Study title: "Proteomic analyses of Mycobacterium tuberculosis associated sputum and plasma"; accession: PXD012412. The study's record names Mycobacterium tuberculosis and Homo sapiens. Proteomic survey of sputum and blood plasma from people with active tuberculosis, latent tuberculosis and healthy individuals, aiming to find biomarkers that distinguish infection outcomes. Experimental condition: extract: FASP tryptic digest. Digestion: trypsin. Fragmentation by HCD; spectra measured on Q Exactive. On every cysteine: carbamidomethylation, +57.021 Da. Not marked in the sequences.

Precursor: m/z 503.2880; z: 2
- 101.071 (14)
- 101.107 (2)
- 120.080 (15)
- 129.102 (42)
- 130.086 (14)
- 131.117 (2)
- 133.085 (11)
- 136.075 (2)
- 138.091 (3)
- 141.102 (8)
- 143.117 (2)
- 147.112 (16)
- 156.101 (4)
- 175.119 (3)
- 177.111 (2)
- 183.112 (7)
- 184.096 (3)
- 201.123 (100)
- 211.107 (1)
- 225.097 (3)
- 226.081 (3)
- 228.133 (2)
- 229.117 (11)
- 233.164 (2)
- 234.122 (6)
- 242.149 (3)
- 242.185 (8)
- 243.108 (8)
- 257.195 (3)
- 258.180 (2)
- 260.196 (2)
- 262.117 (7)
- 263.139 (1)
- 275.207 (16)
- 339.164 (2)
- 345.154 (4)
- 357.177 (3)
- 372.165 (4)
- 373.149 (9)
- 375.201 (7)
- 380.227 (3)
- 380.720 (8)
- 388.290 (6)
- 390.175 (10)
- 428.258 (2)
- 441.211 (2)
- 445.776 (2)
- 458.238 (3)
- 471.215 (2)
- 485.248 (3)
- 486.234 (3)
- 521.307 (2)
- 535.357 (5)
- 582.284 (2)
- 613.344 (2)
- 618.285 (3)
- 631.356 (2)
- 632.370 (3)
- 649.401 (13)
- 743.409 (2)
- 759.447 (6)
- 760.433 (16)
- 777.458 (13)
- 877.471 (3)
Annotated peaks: imm Q at 101.071, imm K at 101.107, imm F at 120.080, y1-H2O at 129.102, y1-NH3 at 130.086, y1 at 147.112, a2 at 201.123, b2-H2O at 211.107, b2 at 229.117, NF-CO internal at 234.122, LQ internal at 242.149, LK internal at 242.185, QN internal at 243.108, y2-H2O at 257.195, y2-NH3 at 258.180, NF internal at 262.117, y2 at 275.207, b3-H2O at 339.164, b3 at 357.177, NFL internal at 375.201, y6-NH3^2 at 380.720, y3 at 388.290, QNF internal at 390.175, y7^2 at 445.776, b4 at 471.215, y4 at 535.357, b5 at 618.285, y5-NH3 at 632.370, y5 at 649.401, y6-NH3 at 760.433, y6 at 777.458
Putative IDs:
- DLQNFLKK - 0.99
Elemental formula: C46H76N12O13 | Calculated mass: 1004.5655 Da | Explained intensity: 76% | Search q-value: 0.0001 | Source protein: Protein S100-A9 (S100A9, P06702) | Protein positions: 44-51 | Species: Homo sapiens | Precursor neutral mass: 1004.561 Da | Stretches of unproven order: none